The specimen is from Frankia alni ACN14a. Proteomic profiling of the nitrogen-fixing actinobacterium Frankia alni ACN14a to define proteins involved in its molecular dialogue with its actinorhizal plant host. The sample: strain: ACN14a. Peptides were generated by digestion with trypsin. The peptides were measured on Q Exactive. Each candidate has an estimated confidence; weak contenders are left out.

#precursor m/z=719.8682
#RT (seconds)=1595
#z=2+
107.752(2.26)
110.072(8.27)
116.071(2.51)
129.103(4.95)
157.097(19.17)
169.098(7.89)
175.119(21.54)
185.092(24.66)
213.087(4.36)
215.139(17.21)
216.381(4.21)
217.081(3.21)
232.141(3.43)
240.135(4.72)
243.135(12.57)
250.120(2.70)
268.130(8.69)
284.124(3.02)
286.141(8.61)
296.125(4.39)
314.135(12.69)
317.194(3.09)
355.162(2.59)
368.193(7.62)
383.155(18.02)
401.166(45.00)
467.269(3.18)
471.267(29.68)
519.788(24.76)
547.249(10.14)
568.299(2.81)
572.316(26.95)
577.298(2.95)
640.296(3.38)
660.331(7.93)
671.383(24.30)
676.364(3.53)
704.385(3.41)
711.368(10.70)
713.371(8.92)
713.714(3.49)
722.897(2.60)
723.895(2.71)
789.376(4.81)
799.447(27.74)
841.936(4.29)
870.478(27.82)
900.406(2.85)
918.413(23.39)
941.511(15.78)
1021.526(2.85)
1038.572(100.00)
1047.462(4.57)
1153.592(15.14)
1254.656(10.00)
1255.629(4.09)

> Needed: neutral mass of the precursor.
1437.722 Da, which is the difference m/z − 1.00728 multiplied by 2.

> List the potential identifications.
SPTDPAAQVTPAAGR - firm, 99%

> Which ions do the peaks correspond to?
a2	157.097
int. PA	169.098
y1	175.119
b2	185.092
int. DP	213.087
int. TD	217.081
y2	232.141
int. PAA	240.135
b3-H2O	268.130
int. DPA	284.124
b3	286.141
int. PTD-H2O	296.125
int. PTD	314.135
int. DPAA	355.162
int. PAAQ	368.193
b4-H2O	383.155
b4	401.166
y5	471.267
y11^2	519.788
y12-H2O^2	568.299
y6	572.316
y12^2	577.298
b7	640.296
y7	671.383
y8	799.447
y9	870.478
y10	941.511
y11	1038.572
y12	1153.592
y13	1254.656

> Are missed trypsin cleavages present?
No.

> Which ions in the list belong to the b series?
b2, b3, b4 and b7.